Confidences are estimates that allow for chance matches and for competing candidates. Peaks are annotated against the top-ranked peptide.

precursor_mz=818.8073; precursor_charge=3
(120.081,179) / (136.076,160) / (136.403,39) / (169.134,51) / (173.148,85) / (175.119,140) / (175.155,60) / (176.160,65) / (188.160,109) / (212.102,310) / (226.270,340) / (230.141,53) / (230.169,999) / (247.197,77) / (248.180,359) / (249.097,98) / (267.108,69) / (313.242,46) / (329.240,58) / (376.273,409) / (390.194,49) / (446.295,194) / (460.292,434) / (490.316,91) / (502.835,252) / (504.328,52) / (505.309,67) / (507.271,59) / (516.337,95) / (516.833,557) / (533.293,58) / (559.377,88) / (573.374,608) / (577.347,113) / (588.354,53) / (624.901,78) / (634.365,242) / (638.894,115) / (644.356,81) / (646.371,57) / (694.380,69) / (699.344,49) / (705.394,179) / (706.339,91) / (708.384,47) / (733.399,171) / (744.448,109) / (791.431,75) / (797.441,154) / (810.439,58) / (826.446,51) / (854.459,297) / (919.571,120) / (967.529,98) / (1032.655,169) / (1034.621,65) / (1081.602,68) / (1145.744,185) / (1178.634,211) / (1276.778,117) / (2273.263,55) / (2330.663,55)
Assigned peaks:
y1 +K[+229.1629] 376.273
y2 +N 490.316
y3 +S 577.347
y4 +G 634.365
y5 +Y 797.441
y6 +G 854.459
y7 +I 967.529
y9 +PN 1178.634
b4 919.571
b4^2 460.292
b5 +I 1032.655
b5^2 516.833
b6 +L 1145.744
b6^2 573.374
b7 +M 1276.778
b7^2 638.894
b9^2 +PN 744.448
int. PN 212.102
imm F 120.081
imm Y 136.076
cleaved tag 230.169
Best candidate: [+229.1629]-FK[+229.1629]GQILMPNIGYGSNK[+229.1629]
Match confidence: 0.99
Matched intensity: 60%; Bonds covered: 11 of 15; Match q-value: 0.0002; Protein's organism: Homo sapiens; Neutral mass: 2453.400 Da; Order taken from the database: F1-Q4, P8-N9

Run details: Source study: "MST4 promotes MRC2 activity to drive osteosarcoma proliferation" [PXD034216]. Source species: Homo sapiens. Conditions of this sample: strain: SaOS-2; material: osteosarcoma cells; tmt mix: MST4 overexpression and empty vector control, three replicates each. Proteolysis: trypsin. Instrument = Orbitrap Fusion; fragmentation = HCD.